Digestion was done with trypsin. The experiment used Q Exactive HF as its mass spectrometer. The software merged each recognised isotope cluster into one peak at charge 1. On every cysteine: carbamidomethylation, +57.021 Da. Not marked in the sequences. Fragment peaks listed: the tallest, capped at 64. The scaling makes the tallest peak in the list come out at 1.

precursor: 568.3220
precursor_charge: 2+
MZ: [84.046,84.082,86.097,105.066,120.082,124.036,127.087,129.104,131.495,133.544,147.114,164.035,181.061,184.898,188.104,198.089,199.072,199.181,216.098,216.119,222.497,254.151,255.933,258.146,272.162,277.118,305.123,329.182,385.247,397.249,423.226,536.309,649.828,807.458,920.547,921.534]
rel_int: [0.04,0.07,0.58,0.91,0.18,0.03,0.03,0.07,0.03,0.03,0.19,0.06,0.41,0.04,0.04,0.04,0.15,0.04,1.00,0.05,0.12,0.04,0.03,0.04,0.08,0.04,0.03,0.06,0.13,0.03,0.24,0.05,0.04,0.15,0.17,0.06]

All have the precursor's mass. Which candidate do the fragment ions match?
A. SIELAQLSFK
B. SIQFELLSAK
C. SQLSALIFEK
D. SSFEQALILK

C; SQLSALIFEK. Ion matches (b and y): 1 for A, 3 for B, 7 for C and 1 for D.

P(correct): 99%
Peak assignments: Imm-E-18 at 84.046, Imm-K-17 at 84.082, Imm-L/I at 86.097, Imm-F at 120.082, y1-18 at 129.104, y1 at 147.114, a2 at 188.104, b2-18 at 198.089, b2-17 at 199.072, b2 at 216.098, LSA-18 internal at 254.151, y2-18 at 258.146, LSA internal at 272.162, FE internal at 277.118, b3 at 329.182, LSAL internal at 385.247, y3 at 423.226, y4 at 536.309, y7 at 807.458, y8 at 920.547